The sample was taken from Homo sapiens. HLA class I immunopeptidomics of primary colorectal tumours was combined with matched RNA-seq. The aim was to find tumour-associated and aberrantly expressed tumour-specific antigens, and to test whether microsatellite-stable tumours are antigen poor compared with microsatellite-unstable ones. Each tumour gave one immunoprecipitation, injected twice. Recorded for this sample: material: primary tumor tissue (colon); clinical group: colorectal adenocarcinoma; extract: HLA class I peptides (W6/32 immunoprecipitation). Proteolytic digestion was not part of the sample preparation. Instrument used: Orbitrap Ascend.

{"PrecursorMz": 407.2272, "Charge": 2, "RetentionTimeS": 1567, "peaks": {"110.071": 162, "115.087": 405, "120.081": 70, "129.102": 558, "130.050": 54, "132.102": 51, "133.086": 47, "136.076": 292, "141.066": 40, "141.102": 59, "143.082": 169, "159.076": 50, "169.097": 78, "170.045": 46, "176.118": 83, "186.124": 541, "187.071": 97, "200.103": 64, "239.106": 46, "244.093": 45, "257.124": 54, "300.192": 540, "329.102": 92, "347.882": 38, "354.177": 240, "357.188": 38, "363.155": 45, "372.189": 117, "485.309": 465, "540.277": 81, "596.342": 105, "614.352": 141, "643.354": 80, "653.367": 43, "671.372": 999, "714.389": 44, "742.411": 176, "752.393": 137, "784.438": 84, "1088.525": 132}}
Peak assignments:
- y1, 132.10
- y3, 300.19
- y5, 485.31
- y6, 614.35
- y7, 671.37
- y8, 742.41
- b2, 143.08
- b3, 200.10
- y6-H2O, 596.34
- y7-H2O, 653.37
- a2, 115.09
- int PA-CO, 141.10
- int GE-CO, 159.08
- int PA, 169.10
- int GK, 186.12
- int GE, 187.07
- int GEG, 244.09
- int GEGK, 372.19
Likeliest peptide: AAGEGKPAL
Estimated confidence: 99%
Formula: C35H60N10O12
Theoretical neutral mass: 812.4392 Da
Mass error: +0.8 ppm
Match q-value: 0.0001
Source protein: UBX domain-containing protein 1 (UBXN1, Q04323)
Organism: Homo sapiens
Observed mass: 812.440 Da
Stretches of unproven order: G5-K6, P7-A8